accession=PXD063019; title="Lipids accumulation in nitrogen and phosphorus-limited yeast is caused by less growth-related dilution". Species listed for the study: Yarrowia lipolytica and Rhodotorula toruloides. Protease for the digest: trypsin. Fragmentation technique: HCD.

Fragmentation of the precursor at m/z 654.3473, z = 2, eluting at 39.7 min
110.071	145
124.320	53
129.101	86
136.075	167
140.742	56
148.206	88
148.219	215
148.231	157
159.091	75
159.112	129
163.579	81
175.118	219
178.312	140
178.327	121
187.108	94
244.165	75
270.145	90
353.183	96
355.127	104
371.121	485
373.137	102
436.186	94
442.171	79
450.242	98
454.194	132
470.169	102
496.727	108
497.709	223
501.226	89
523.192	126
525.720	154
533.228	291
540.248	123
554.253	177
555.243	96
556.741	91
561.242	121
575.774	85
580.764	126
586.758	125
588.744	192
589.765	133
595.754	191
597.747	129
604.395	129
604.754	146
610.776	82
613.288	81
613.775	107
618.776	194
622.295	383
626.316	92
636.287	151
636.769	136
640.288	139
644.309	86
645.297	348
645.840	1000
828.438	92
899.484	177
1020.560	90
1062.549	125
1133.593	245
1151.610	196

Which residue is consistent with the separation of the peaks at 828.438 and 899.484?
The spacing comes out at 71.046. That corresponds to alanine (A), residue mass 71.037.

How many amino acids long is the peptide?
Peptide length = 11 residues.

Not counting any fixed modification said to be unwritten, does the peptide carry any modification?
The answer is no.

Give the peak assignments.
ion	m/z
immonium Y	136.075
y1	175.118
b2-H2O	270.145
b8++	450.242
b5-H2O	626.316
b5	644.309
precursor-NH3++	645.840
b7	828.438
b8	899.484
y9	1020.560
b9	1062.549
b10	1133.593
y10	1151.610

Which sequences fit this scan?
RMQEVALAYAR
Reliability: very strong